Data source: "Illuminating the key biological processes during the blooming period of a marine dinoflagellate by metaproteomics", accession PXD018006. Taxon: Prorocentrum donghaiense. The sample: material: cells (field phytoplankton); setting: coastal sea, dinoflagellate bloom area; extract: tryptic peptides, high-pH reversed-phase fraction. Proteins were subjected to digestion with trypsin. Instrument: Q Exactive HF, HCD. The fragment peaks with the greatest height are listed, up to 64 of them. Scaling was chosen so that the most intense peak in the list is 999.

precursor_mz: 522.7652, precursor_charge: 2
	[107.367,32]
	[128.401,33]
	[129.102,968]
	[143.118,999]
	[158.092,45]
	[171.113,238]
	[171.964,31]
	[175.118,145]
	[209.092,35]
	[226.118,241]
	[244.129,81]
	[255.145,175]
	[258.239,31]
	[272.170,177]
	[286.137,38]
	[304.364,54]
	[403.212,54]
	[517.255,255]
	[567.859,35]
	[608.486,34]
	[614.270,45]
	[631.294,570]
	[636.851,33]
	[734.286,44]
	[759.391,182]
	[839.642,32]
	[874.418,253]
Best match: GLDKNNMPR
Probability correct: 99%
Modifications: none
Calculated mass: 1043.5182 Da
Precursor error: -2.3 ppm
Bonds covered: 7 of 8
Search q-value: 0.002
Stretches of unproven order: G1-L2
What each peak is: 175.118 is y1; 272.170 is y2; 403.212 is y3; 517.255 is y4; 631.294 is y5; 759.391 is y6; 874.418 is y7; 171.113 is b2; 286.137 is b3; 158.092 is y1-NH3; 255.145 is y2-NH3; 614.270 is y5-NH3; 143.118 is a2; 244.129 is internal DK